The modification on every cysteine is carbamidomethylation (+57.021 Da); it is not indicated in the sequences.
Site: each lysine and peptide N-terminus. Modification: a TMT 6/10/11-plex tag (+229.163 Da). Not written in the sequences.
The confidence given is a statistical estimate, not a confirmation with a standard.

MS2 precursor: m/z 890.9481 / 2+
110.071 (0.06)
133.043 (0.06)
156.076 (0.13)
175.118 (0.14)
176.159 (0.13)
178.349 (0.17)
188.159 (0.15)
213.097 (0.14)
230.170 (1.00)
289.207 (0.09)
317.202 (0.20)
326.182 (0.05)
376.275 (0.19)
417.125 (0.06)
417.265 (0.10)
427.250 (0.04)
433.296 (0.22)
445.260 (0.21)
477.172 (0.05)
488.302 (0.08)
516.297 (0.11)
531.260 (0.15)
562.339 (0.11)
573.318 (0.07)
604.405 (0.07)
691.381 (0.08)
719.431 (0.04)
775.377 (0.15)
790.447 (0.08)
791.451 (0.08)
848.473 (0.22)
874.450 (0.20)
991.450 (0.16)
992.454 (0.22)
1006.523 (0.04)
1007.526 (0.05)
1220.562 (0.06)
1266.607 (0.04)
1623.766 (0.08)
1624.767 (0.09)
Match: SQAGSDTDVEEGK
Estimated confidence: confident
Also possible: none close
Mods: only the fixed ones
Theoretical neutral mass: 1779.8892 Da
Mass error: -4.3 ppm
Backbone bonds with an ion: 10 of 12
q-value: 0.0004
Protein match: Mediator of DNA damage checkpoint protein 1 (MDC1, Q14676)
Organism: Homo sapiens
Cleavage: one end was not made by the enzyme
Stretches of unproven order: S5-D6, T7-D8
Ions assigned:
* 230.170 = cleaved tag
* 289.207 = a1
* 317.202 = b1
* 376.275 = y1
* 417.265 = a2
* 427.250 = b2-H2O
* 433.296 = y2
* 445.260 = b2
* 488.302 = a3
* 516.297 = b3
* 562.339 = y3
* 573.318 = b4
* 691.381 = y4
* 775.377 = b6
* 790.447 = y5
* 991.450 = b8
* 1006.523 = y7
* 1007.526 = y7+i

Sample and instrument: The study's record names Homo sapiens and Mus musculus. Experimental condition: material: patient-derived xenograft tumor; clinical group: ER-positive breast cancer; fraction: 04. Proteins were digested with trypsin. The mass spectrometer used was LTQ Orbitrap, with HCD as the fragmentation method.